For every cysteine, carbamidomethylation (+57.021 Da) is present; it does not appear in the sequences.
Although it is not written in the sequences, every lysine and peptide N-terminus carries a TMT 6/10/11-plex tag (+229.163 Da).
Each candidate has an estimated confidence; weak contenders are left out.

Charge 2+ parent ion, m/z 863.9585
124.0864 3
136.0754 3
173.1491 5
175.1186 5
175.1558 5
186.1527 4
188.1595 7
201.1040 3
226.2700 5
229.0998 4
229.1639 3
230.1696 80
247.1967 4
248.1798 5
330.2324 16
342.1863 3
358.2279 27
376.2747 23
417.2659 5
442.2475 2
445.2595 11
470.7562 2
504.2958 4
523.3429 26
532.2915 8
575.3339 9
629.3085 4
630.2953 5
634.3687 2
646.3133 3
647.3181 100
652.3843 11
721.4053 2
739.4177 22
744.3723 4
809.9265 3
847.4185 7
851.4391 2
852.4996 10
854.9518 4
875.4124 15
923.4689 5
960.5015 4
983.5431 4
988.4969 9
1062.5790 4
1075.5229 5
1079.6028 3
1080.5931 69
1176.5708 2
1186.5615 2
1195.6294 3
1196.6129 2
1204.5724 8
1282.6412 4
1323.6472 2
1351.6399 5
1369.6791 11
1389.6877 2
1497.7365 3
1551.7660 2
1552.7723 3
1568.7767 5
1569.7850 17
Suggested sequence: QSSDPMLSEFK
ID confidence: 0.99
Modified residues: only the fixed ones; Mass error: +0.7 ppm; Share of listed intensity explained: 83%; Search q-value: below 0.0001; Protein's organism: Homo sapiens; Order taken from the database: none
Peak annotations: y(1) +K (376.2747); y(2) +F (523.3429); y(3) +E (652.3843); y(4) +S (739.4177); y(5) +L (852.4996); y(6) +M (983.5431); y(7) +P (1080.5931); y(8) +D (1195.6294); y(9) +S (1282.6412); y(10) +S (1369.6791); b(1) +Q (358.2279); b(2) +S (445.2595); b(3) +S (532.2915); b(4) +D (647.3181); b(5) +P (744.3723); b(6) +M (875.4124); b(7) +L (988.4969); b(8) +S (1075.5229); b(9) +E (1204.5724); b(10) +F (1351.6399); y(3)-H2O (634.3687); y(4)-H2O (721.4053); y(7)-H2O (1062.5790); b(4)-H2O (629.3085); b(4)-NH3 (630.2953); b(9)-H2O (1186.5615); a(1) (330.2324); a(2) (417.2659); a(3) (504.2958); a(6) (847.4185); a(7) (960.5015); a(9) (1176.5708); a(10) (1323.6472); p-H2O 2+ (854.9518); internal PM-CO (201.1040); internal PM (229.0998); internal PML (342.1863); tag ion (230.1696)

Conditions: Sample species: Homo sapiens. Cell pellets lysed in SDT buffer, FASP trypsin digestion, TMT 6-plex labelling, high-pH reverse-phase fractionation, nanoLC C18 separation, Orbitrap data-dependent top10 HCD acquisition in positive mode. Experimental condition: strain: SaOS-2; material: osteosarcoma cells; tmt mix: MST4 overexpression and empty vector control, three replicates each. The digestion used trypsin. MS/MS on Orbitrap Fusion, fragmentation by HCD.